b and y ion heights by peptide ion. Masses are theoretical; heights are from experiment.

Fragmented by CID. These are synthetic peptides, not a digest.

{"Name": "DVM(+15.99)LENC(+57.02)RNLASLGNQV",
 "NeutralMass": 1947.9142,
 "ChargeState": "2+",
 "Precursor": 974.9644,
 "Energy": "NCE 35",
 "mz": [360.188,362.138,417.209,475.222,530.293,536.299,604.265,616.314,617.325,631.287,673.336,688.362,710.321,718.308,737.857,766.863,794.399,795.374,801.446,852.396,867.917,878.338,915.489,916.425,1034.439,1071.591,1148.482,1231.621,1261.566,1332.604,1345.664,1419.635,1474.707,1532.720,1587.791,1589.741,1703.784,1734.826],
 "intensity": [3,2,14,1,12,2,4,3,35,2,1,14,3,1,1,4,2,4,5,6,4,4,6,83,8,5,8,5,35,100,9,25,3,77,2,9,7,1],
 "ion": ["y3","b3","y4","b4","y5","y10++","b5","y11++","y6","b10++","y12++","y7","b12++","b6","y13++","b13++","y14++","b14++","y8","b15++","y15++","b7","y9","b16++","b8","y10","b9","y11","b10","b11","y12","b12","y13","b13","y14","b14","b15","y15"]}

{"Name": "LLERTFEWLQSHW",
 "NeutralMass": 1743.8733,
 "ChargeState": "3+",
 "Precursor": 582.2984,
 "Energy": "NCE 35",
 "mz": [205.097,215.098,227.175,256.663,279.127,307.187,335.669,342.156,356.218,380.721,429.188,445.243,493.230,512.319,538.282,557.247,566.764,594.824,613.367,617.288,658.854,670.331,695.339,702.370,759.860,760.435,770.899,816.402,856.410,889.478,985.453,1075.557,1132.521,1188.641,1233.569,1403.732,1631.797],
 "intensity": [2,1,8,1,4,1,11,6,1,3,49,15,3,3,56,66,2,28,2,1,13,33,6,5,62,100,27,10,21,26,5,18,1,4,1,1,1],
 "ion": ["y1","y3++","b2","b4++","y4++","b5++","y5++","y2","b3","b6++","y3","b7++","y7++","b4","b8++","y4","y8++","b9++","b5","y9++","b10++","y5","y10++","b11++","y11++","b6","b12++","y12++","y6","b7","y7","b8","y8","b9","y9","b11","y12"]}

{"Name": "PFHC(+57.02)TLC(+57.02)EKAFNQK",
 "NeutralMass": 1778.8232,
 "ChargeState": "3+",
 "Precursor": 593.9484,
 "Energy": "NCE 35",
 "mz": [191.597,195.111,245.128,275.171,304.164,322.136,368.211,378.679,382.187,389.214,458.694,512.748,523.215,536.283,542.218,569.290,607.320,619.814,622.781,643.266,696.315,699.829,735.415,753.337,756.350,768.358,817.366,841.893,864.457,916.380,1024.488,1045.423,1137.572,1173.518,1238.620,1244.555,1391.624,1398.650],
 "intensity": [1,1,5,1,1,1,2,1,5,2,1,78,1,8,4,5,13,7,2,2,5,42,4,4,6,100,8,15,3,3,2,5,1,1,1,1,1,1],
 "ion": ["b3++","y3++","b2","y2","y5++","b5++","y6++","b6++","b3","y3","b7++","y8++","b8++","y4","b4","y9++","y5","y10++","b10++","b5","b11++","y11++","y6","b12++","b6","y12++","b13++","y13++","y7","b7","y8","b8","y9","b9","y10","b10","b11","y11"]}

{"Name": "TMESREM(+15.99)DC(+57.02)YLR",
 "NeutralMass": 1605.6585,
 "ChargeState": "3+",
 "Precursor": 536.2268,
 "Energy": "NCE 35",
 "mz": [175.119,226.137,233.095,288.203,303.139,306.152,362.138,363.666,367.661,437.183,441.178,449.170,451.266,498.692,501.705,578.707,579.755,605.271,611.297,623.271,660.239,687.792,716.781,726.324,734.314,753.313,873.359,881.349,996.376,1002.402,1156.407],
 "intensity": [1,1,6,1,1,1,1,1,1,1,1,1,1,1,1,1,1,1,1,12,1,100,1,1,1,5,1,1,1,1,1],
 "ion": ["y1","y3++","b2","y2","b5++","y4++","b3","y5++","b6++","y6++","b7++","b4","y3","b8++","y7++","b9++","y8++","b5","y4","y9++","b10++","y10++","b11++","y5","b6","y11++","y6","b7","b8","y7","b9"]}

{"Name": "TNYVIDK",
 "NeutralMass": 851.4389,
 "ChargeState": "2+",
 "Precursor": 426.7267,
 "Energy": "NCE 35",
 "mz": [147.113,216.098,237.650,262.140,319.181,375.224,376.203,379.161,474.292,478.230,591.314,637.356,706.341,751.398],
 "intensity": [5,38,1,13,2,33,8,12,24,6,4,100,3,6],
 "ion": ["y1","b2","y4++","y2","y5++","y3","y6++","b3","y4","b4","b5","y5","b6","y6"]}